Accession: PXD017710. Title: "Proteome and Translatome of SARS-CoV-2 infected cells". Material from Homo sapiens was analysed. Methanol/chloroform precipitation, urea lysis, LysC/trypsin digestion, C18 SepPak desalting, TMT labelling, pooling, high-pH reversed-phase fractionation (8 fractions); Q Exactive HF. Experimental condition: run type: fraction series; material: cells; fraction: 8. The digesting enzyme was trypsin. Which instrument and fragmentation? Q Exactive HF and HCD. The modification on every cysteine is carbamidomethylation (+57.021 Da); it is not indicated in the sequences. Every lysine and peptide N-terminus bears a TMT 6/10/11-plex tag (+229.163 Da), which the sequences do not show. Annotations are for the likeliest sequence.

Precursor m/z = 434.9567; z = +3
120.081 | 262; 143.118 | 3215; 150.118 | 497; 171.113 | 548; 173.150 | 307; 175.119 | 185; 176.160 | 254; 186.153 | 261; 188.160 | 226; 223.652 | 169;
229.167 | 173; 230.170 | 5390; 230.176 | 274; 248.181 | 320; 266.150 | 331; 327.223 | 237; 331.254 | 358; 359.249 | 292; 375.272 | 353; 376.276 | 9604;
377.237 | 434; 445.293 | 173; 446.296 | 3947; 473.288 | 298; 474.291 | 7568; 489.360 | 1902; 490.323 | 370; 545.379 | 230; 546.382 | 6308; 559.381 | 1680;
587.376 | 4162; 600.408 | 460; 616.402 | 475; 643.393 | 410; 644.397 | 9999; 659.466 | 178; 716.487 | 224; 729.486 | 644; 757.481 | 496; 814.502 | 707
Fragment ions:
- 644.397: b4
- 376.276: y1
- 474.291: b2
- 546.382: y3
- 230.170: whole tag
- 587.376: b3
- 446.296: a2
- 143.118: LG-CO internal
- 489.360: y2
- 559.381: a3
- 814.502: b6
- 729.486: a5
- 171.113: LG internal
- 757.481: b5
- 616.402: a4
- 359.249: y1-NH3
- 120.081: imm(F)
- 327.223: b1
- 716.487: y5
- 659.466: y4
Suggested sequence: PFLGIGLK (prob. 99%)
Formula: C58[13C]8H109N11[15N]2O13; Intensity explained: 90%; Neutral mass: 1301.848 Da; Residues the ladder does not order: none